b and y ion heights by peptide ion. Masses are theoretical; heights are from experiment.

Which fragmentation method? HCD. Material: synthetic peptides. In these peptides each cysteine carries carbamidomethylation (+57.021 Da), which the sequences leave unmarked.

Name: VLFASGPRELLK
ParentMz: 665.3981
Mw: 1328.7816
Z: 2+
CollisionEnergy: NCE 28
mzs: [147.113,213.160,260.197,360.228,373.281,431.265,450.269,479.261,485.788,502.324,518.297,535.803,559.322,575.319,592.345,615.864,755.477,812.499,828.473,899.531,957.515,970.568,1070.599,1117.636,1183.683,1230.720]
intensities: [0.319,0.528,0.144,0.221,0.047,0.066,0.047,0.032,0.099,0.012,0.016,0.032,1.000,0.012,0.008,0.417,0.111,0.261,0.014,0.499,0.093,0.462,0.230,0.732,0.307,0.035]
label: ["y1","b2","y2","b3","y3","b4","y8^2+","b9^2+","y9^2+","y4","b5","b10^2+","y10^2+","b6","b11^2+","y11^2+","y6","y7","b8","y8","b9","y9","b10","y10","b11","y11"]

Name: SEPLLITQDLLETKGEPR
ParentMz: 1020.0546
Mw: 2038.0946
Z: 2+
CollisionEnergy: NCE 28
mzs: [175.119,272.172,427.219,458.236,540.303,653.387,687.378,912.017,997.520,1157.616,1285.675,1386.722,1499.806,1612.891]
intensities: [0.112,0.193,0.164,0.096,0.222,0.102,0.127,1.000,0.162,0.122,0.106,0.585,0.369,0.108]
label: ["y1","y2","b4","y4","b5","b6","y6","y16^2+","b9","y10","y11","y12","y13","y14"]

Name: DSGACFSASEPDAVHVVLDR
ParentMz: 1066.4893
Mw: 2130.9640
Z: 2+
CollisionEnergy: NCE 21
mzs: [175.119,290.146,403.230,491.155,502.298,601.367,638.224,725.256,738.426,796.293,821.415,837.494,883.325,901.431,908.531,936.949,965.460,1008.976,1012.368,1120.611,1224.447,1249.654,1336.686,1394.553,1407.723,1494.755,1531.612,1630.680,1641.823,1729.749,1957.860]
intensities: [0.293,0.078,0.164,0.107,0.314,0.090,0.158,0.097,0.273,0.131,0.052,0.066,0.088,0.151,0.135,0.061,0.105,0.333,0.208,1.000,0.052,0.166,0.355,0.108,0.159,0.195,0.086,0.099,0.056,0.066,0.109]
label: ["y1","y2","y3","b5","y4","y5","b6","b7","y6","b8","y15^2+","y7","b9","y16^2+","y8","y17^2+","y18^2+","y19^2+","b10","y10","b12","y11","y12","b14","y13","y14","b15","b16","y15","b17","b19"]

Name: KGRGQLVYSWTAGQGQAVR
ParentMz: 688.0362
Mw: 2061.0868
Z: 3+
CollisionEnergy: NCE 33
mzs: [175.119,264.156,274.187,320.698,342.225,345.224,370.232,393.714,451.764,473.283,495.280,527.305,530.305,588.320,638.844,640.389,658.363,674.362,715.385,739.457,786.422,887.469,902.521,989.553,1073.549,1160.581,1175.632,1323.644]
intensities: [0.500,0.018,0.071,0.133,0.025,0.121,0.229,0.017,0.120,0.086,0.131,0.082,0.464,0.053,0.058,0.159,0.184,0.044,1.000,0.282,0.965,0.775,0.131,0.095,0.135,0.143,0.046,0.064]
label: ["y1","b5^2+","y2","b6^2+","b3","y3","b7^2+","y8^2+","b8^2+","y4","b9^2+","b5","y5","b10^2+","b11^2+","b6","y6","b12^2+","y7","b7","y8","y9","b8","b9","y10","y11","b10","y12"]

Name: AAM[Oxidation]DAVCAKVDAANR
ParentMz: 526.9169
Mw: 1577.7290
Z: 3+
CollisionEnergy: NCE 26
mzs: [143.081,175.119,290.117,387.217,405.144,422.735,431.236,502.751,517.244,546.263,552.285,587.803,645.317,718.835,754.353,773.426,1004.494]
intensities: [0.192,0.023,0.022,0.021,0.028,0.019,0.072,0.249,0.102,0.121,0.295,0.366,1.000,0.900,0.074,0.023,0.023]
label: ["b2","y1","b3","y7^2+","b4","y8^2+","y4","y9^2+","b10^2+","y5","y10^2+","y11^2+","y12^2+","y13^2+","y14^2+","y7","y9"]

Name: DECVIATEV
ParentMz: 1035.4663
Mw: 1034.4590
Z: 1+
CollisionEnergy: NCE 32
mzs: [245.077,247.129,348.177,405.107,419.214,504.176,532.298,617.260,688.297,789.345,918.387]
intensities: [0.126,0.019,0.067,0.998,0.023,1.000,0.084,0.343,0.208,0.057,0.022]
label: ["b2","y2","y3","b3","y4","b4","y5","b5","b6","b7","b8"]

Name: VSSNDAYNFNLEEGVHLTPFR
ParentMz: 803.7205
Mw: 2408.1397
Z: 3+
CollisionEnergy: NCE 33
mzs: [175.119,187.108,385.719,419.240,520.288,633.372,649.349,706.370,770.431,779.904,836.926,918.457,926.521,1055.563,1184.606,1297.690,1411.733]
intensities: [0.622,0.728,0.222,1.000,0.760,0.596,0.233,0.429,0.849,0.426,0.394,0.372,0.721,0.565,0.656,0.382,0.459]
label: ["y1","b2","y6^2+","y3","y4","y5","y11^2+","y12^2+","y6","y13^2+","y14^2+","y15^2+","y8","y9","y10","y11","y12"]

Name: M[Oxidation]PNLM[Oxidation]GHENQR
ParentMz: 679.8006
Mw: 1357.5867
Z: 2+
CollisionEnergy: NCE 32
mzs: [175.119,245.095,303.178,359.138,417.220,472.222,500.735,546.263,557.757,606.283,676.279,683.322,740.343,887.379,1000.463,1114.506,1211.559]
intensities: [0.221,0.347,0.096,0.229,0.317,0.175,0.222,0.371,0.467,0.588,0.036,0.272,1.000,0.541,0.413,0.234,0.119]
label: ["y1","b2","y2","b3","y3","b4","y8^2+","y4","y9^2+","y10^2+","b6","y5","y6","y7","y8","y9","y10"]

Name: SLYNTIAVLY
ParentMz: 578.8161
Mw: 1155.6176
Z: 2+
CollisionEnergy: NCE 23
mzs: [182.081,201.123,295.165,394.234,465.271,692.361,763.398,862.467,975.551]
intensities: [1.000,0.095,0.693,0.063,0.087,0.072,0.201,0.573,0.159]
label: ["y1","b2","y2","y3","y4","b6","b7","b8","b9"]

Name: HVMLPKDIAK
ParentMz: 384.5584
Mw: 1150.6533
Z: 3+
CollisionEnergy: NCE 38
mzs: [147.113,218.150,237.135,331.234,368.175,411.221,446.261,481.259,574.356,671.409]
intensities: [1.000,0.318,0.685,0.078,0.455,0.087,0.179,0.268,0.054,0.102]
label: ["y1","y2","b2","y3","b3","b7^2+","y4","b4","y5","y6"]